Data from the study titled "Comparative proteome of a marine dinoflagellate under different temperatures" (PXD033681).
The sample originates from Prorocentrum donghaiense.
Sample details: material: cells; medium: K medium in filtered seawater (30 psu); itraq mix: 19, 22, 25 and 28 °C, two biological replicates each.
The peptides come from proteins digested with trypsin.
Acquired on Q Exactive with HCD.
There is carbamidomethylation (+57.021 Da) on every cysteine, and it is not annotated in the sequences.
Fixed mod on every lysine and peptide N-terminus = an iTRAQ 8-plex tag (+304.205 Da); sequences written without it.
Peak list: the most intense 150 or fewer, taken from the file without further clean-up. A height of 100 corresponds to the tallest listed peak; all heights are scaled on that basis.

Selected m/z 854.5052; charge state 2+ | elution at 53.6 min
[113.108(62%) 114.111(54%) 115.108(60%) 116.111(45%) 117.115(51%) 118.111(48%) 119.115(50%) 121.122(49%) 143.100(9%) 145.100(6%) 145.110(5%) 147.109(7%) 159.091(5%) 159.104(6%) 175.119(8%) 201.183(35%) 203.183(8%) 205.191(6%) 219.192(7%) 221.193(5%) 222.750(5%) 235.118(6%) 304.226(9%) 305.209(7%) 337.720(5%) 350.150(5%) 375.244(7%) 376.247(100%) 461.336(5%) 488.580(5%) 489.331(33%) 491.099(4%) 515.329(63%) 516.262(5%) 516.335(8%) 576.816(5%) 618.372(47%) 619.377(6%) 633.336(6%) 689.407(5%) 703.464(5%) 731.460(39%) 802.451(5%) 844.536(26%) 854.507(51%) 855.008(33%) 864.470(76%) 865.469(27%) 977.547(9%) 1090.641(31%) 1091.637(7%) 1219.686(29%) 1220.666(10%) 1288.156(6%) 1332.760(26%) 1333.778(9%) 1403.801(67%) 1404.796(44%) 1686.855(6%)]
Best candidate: AIELLPHDLAVGR
Assignment confidence: firm
Precursor mass error: -1.6 ppm | Intensity explained: 78% | Bonds covered: 8 of 12 | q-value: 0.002 | Neutral mass: 1706.996 Da | Order not shown by the fragments: P6-D8, L9-A10, V11-G12
Interpreted peaks:
ion	m/z
reporter	113.108
reporter	114.111
reporter	115.108
reporter	116.111
reporter	117.115
reporter	118.111
reporter	119.115
reporter	121.122
y1+	175.119
int. PH	235.118
b1+	376.247
a2+	461.336
b2+	489.331
y5+	515.329
y5+ isotope	516.335
b3+	618.372
b3+ isotope	619.377
int. PHDLAV	633.336
b10++	689.407
a4+	703.464
b4+	731.460
b5+	844.536
parent++	854.507
parent++ isotope	855.008
y8+	864.470
y8+ isotope	865.469
y9+	977.547
y10+	1090.641
y10+ isotope	1091.637
y11+	1219.686
y12+	1332.760